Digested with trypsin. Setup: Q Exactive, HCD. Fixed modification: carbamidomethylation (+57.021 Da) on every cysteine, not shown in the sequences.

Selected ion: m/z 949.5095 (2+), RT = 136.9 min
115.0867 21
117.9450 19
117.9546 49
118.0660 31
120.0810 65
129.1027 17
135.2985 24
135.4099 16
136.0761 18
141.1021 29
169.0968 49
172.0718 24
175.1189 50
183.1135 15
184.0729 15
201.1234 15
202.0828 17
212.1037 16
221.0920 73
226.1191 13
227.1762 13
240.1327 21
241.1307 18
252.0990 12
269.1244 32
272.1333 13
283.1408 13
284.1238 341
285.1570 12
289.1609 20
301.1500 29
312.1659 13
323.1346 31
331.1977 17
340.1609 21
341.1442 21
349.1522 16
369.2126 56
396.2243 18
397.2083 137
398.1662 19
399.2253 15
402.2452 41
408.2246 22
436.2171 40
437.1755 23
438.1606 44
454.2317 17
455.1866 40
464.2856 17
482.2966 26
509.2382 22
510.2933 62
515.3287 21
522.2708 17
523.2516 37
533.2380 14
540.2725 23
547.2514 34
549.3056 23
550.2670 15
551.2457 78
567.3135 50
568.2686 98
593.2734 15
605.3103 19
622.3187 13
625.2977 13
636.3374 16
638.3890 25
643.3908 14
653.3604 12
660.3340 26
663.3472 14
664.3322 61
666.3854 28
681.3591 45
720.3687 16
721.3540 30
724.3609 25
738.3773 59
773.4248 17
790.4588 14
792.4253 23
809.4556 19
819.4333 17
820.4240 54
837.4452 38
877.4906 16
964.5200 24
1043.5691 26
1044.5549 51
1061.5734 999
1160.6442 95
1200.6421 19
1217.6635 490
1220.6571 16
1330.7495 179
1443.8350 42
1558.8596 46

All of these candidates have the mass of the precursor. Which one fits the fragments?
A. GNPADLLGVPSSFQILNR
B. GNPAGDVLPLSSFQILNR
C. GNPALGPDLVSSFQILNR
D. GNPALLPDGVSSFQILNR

Option A: GNPADLLGVPSSFQILNR. The matched b and y ions number 22 for A, 13 for B, 12 for C and 12 for D.

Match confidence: almost certain
Labelled peaks: 175.1189 y1+ | 289.1609 y2+ | 402.2452 y3+ | 515.3287 y4+ | 643.3908 y5+ | 790.4588 y6+ | 877.4906 y7+ | 964.5200 y8+ | 1061.5734 y9+ | 1160.6442 y10+ | 1217.6635 y11+ | 1330.7495 y12+ | 1443.8350 y13+ | 1558.8596 y14+ | 172.0718 b2+ | 269.1244 b3+ | 340.1609 b4+ | 455.1866 b5+ | 568.2686 b6+ | 681.3591 b7+ | 738.3773 b8+ | 837.4452 b9+ | 272.1333 y2-NH3+ | 773.4248 y6-NH3+ | 1043.5691 y9-H2O+ | 1044.5549 y9-NH3+ | 1200.6421 y11-NH3+ | 252.0990 b3-NH3+ | 323.1346 b4-NH3+ | 437.1755 b5-H2O+ | 438.1606 b5-NH3+ | 550.2670 b6-H2O+ | 551.2457 b6-NH3+ | 663.3472 b7-H2O+ | 664.3322 b7-NH3+ | 720.3687 b8-H2O+ | 721.3540 b8-NH3+ | 819.4333 b9-H2O+ | 820.4240 b9-NH3+ | 241.1307 a3+ | 312.1659 a4+ | 653.3604 a7+ | 809.4556 a9+ | 141.1021 int. PA-CO | 169.0968 int. PA | 212.1037 int. NP | 227.1762 int. LL | 283.1408 int. NPA | 284.1238 int. PAD | 397.2083 int. PADL | 398.1662 int. NPAD | 399.2253 int. DLLG | 510.2933 int. PADLL | 547.2514 int. PSSFQ | 567.3135 int. PADLLG | 660.3340 int. PSSFQI | 120.0810 immonium F